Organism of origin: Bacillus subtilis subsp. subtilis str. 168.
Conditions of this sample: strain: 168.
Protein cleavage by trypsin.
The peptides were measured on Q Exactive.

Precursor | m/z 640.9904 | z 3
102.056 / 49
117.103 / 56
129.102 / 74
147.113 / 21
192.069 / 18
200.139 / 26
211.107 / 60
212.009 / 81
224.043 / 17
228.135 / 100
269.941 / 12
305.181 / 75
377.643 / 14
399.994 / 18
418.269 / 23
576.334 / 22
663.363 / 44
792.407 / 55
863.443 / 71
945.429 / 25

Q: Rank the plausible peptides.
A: VQMAKEEELAESSAISAK - 99%

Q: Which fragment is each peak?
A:
228.135,b2
305.181,y3
129.102,y1-H2O
863.443,y9
211.107,b2-NH3
792.407,y8
102.056,imm. E
663.363,y7
200.139,a2
945.429,b8
418.269,y4
576.334,y6
147.113,y1

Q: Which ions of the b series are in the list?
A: b2 and b8.

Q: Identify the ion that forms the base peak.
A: m/z 228.135 is b2: the first 2 residues (VQ), charge 1+.

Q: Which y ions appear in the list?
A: y1, y3, y4, y6, y7, y8 and y9.

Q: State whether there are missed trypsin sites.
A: Yes; the enzyme missed 1, after K5.